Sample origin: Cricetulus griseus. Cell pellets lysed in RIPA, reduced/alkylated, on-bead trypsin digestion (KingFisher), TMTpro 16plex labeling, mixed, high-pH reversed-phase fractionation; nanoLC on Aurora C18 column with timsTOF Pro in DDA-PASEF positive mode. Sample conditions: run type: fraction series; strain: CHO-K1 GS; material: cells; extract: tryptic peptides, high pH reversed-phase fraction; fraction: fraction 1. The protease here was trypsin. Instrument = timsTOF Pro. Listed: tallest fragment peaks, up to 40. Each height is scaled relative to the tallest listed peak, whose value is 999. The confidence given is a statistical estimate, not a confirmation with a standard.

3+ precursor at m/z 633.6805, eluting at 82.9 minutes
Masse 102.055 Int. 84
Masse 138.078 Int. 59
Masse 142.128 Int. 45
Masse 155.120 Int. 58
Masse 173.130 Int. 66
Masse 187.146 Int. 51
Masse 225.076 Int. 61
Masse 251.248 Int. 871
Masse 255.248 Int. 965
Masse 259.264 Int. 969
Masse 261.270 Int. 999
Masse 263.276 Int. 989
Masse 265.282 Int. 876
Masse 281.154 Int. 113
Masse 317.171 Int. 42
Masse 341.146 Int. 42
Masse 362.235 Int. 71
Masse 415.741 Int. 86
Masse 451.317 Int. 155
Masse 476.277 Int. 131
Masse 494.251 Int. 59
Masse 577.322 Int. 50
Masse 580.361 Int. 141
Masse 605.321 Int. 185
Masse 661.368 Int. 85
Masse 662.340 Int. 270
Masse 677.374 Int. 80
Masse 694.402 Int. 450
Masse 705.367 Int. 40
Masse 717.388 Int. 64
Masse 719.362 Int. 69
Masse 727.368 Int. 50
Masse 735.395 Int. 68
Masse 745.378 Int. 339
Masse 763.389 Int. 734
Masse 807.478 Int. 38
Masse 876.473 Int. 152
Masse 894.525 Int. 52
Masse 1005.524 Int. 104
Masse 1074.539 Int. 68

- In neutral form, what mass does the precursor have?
  1898.020 Da, where the mass equals 3 times (m/z − 1.00728).

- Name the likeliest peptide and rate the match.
  [TMTpro]-GNEGTLESINEK[TMTpro] 99%

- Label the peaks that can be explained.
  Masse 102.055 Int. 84 imm. E
Masse 138.078 Int. 59 ?
Masse 142.128 Int. 45 ?
Masse 155.120 Int. 58 ?
Masse 173.130 Int. 66 ?
Masse 187.146 Int. 51 ?
Masse 225.076 Int. 61 ?
Masse 251.248 Int. 871 ?
Masse 255.248 Int. 965 ?
Masse 259.264 Int. 969 ?
Masse 261.270 Int. 999 ?
Masse 263.276 Int. 989 ?
Masse 265.282 Int. 876 ?
Masse 281.154 Int. 113 ?
Masse 317.171 Int. 42 ?
Masse 341.146 Int. 42 ?
Masse 362.235 Int. 71 b_1
Masse 415.741 Int. 86 ?
Masse 451.317 Int. 155 y_1
Masse 476.277 Int. 131 b_2
Masse 494.251 Int. 59 ?
Masse 577.322 Int. 50 a_3
Masse 580.361 Int. 141 y_2
Masse 605.321 Int. 185 b_3
Masse 661.368 Int. 85 ?
Masse 662.340 Int. 270 b_4
Masse 677.374 Int. 80 y_3-NH3
Masse 694.402 Int. 450 y_3
Masse 705.367 Int. 40 ?
Masse 717.388 Int. 64 ?
Masse 719.362 Int. 69 ?
Masse 727.368 Int. 50 ?
Masse 735.395 Int. 68 a_5
Masse 745.378 Int. 339 b_5-H2O
Masse 763.389 Int. 734 b_5
Masse 807.478 Int. 38 y_4
Masse 876.473 Int. 152 b_6
Masse 894.525 Int. 52 y_5
Masse 1005.524 Int. 104 b_7
Masse 1074.539 Int. 68 b_8-H2O

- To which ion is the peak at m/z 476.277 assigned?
  Peak at m/z 476.277, assigned b_2: the first 2 residues (GN), charge 1+.

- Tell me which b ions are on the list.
  b1, b2, b3, b4, b5, b6 and b7.

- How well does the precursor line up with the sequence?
  The deviation from the calculated m/z of 633.6820 is -2.4 ppm.

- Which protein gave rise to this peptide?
  DNA/RNA-binding protein KIN17 (Kin, G3GR62), residues 351 to 362 (other genes whose proteins hold it: 1).